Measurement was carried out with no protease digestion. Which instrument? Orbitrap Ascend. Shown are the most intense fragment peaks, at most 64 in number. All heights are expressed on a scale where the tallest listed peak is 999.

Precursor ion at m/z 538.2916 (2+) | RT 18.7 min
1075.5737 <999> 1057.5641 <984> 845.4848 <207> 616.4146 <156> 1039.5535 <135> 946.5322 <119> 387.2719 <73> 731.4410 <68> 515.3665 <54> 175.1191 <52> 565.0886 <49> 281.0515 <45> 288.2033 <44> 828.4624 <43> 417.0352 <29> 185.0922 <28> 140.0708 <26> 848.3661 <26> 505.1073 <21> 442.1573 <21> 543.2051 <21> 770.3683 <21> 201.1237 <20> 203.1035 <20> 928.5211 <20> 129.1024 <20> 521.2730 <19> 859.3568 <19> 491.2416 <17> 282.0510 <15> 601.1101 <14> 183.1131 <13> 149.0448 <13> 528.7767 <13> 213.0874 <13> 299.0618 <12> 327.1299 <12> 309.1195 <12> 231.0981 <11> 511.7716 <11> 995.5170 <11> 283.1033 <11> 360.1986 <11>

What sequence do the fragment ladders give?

Precursor m/z 538.2916 at 2+ works out to 1074.569 Da neutral mass.

We read the y series from the C-terminus, starting from water plus a proton (19.018):
y1 175.1191: +156.1013 = R
y2 288.2033: +113.0842 = L/I
y3 387.2719: +99.0686 = V
y4 515.3665: +128.0946 = K
y5 616.4146: +101.0481 = T
y6 731.4410: +115.0264 = D
y7 845.4848: +114.0438 = N
y8 946.5322: +101.0474 = T
Subtracting the last y ion from MH+: 129.04 = E

So the match is ETNDTKVLR, and its mass works out to 1074.567 Da. These steps cannot tell L from I.

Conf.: firm
Identified fragments: 175.1191 is y(1), 203.1035 is a(2), 213.0874 is b(2)-H2O, 231.0981 is b(2), 288.2033 is y(2), 327.1299 is b(3)-H2O, 387.2719 is y(3), 442.1573 is b(4)-H2O, 515.3665 is y(4), 543.2051 is b(5)-H2O, 616.4146 is y(5), 731.4410 is y(6), 770.3683 is b(7)-H2O, 828.4624 is y(7)-NH3, 845.4848 is y(7), 928.5211 is y(8)-H2O, 946.5322 is y(8), 1075.5737 is precursor